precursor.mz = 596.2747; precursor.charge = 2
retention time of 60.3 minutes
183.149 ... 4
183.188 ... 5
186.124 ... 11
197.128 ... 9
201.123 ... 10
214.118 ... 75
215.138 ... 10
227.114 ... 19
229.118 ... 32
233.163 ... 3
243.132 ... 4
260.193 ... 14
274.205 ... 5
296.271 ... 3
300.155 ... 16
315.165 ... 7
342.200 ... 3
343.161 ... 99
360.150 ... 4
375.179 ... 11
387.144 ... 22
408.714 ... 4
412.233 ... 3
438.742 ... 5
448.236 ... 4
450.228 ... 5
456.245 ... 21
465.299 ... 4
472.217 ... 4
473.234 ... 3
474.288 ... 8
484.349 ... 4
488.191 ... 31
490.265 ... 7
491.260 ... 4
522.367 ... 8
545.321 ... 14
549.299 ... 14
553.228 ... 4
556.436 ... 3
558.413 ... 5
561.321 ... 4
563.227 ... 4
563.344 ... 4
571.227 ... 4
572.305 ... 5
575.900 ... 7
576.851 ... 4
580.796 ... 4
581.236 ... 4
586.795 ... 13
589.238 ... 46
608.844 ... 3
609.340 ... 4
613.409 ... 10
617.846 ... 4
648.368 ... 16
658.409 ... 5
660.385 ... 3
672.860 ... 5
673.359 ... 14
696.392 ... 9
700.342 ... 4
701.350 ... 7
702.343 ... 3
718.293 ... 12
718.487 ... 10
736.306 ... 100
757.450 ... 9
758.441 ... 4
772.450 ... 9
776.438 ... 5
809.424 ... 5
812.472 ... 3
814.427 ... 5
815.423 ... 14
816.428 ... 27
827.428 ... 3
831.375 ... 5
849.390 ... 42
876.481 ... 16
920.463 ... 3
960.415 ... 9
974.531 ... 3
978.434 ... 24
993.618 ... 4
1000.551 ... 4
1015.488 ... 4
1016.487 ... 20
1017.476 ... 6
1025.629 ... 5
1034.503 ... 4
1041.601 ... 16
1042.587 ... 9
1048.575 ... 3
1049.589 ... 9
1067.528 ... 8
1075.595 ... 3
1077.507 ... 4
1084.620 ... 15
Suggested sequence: [Carbamyl]-AVEIFTTC[Carbamidomethyl]AH
Estimated confidence: confident, 99%
Error: -3.5 ppm
Matched intensity: 52%
Cleavages seen: 8 of 9
Neutral mass: 1190.535 Da
Order not shown by the fragments: A9-H10
Fragment ions: [(736.306, "y6+"), (343.161, "b3+"), (214.118, "b2+"), (589.238, "y5+"), (849.390, "y7+"), (229.118, "int(VE)"), (488.191, "y4+"), (978.434, "y8+"), (387.144, "y3+"), (456.245, "b4+"), (227.114, "y2+"), (718.293, "y6-H2O+"), (186.124, "a2+"), (201.123, "int(VE-CO)"), (215.138, "int(EI-CO)"), (960.415, "y8-H2O+"), (315.165, "a3+"), (831.375, "y7-H2O+"), (243.132, "int(EI)"), (1077.507, "y9+"), (571.227, "y5-H2O+"), (342.200, "int(VEI)")]

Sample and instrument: The biological source of the sample is Homo sapiens. Experimental condition: strain: BT-474; material: cultured breast cancer cells; extract: full proteome, hydrophilic strong anion exchange fractionation; fraction: 11. Dissociation method: HCD.